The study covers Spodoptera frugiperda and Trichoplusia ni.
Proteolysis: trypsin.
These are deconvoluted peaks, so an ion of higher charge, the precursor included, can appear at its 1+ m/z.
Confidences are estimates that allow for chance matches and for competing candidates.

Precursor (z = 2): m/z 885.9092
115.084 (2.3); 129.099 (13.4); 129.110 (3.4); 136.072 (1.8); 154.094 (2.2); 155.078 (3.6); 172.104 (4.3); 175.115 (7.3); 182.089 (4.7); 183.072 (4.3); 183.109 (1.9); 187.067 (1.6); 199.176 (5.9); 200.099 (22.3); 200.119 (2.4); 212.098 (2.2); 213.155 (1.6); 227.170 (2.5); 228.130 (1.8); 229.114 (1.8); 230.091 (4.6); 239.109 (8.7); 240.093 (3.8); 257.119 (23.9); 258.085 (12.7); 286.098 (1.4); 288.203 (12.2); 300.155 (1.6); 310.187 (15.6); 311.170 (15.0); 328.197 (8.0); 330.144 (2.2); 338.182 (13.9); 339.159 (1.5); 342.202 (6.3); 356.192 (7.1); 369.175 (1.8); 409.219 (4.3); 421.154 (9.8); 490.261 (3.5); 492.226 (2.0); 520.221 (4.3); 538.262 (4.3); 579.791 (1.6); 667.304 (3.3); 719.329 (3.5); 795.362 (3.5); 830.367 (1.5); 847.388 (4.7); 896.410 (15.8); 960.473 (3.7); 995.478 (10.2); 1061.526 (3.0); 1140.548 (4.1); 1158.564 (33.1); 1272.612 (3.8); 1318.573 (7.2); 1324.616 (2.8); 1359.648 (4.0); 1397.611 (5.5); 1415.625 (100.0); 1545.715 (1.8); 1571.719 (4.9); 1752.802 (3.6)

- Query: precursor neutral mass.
  1769.804 Da, found by subtracting 1.00728 from the m/z and multiplying the difference by 2.

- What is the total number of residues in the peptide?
  It contains 15 residues.

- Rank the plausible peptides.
  QAGVPC[+57.0215]YVTQEEFSR
Chance of being right: 99%

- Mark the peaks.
  328.197 = a_4+, 338.182 = b_4-H2O+, 356.192 = b_4+, 409.219 = y_3+, 421.154 = internal-PC[+57.0215]Y, 520.221 = internal-VPC[+57.0215]Y, 538.262 = y_4+, 667.304 = y_5+, 795.362 = y_6+, 896.410 = y_7+, 995.478 = y_8+, 1318.573 = y_10+, 1397.611 = y_11-H2O+, 1415.625 = y_11+, 1571.719 = y_13+

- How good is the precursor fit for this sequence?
  The error is -0.2 ppm, given a calculated m/z of 885.9094.

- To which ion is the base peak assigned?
  Peak at m/z 1415.625, assigned y_11+: the last 11 residues (PCYVTQEEFSR), charge 1+.

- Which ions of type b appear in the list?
  b4.

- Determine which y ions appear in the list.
  y3, y4, y5, y6, y7, y8, y10, y11 and y13.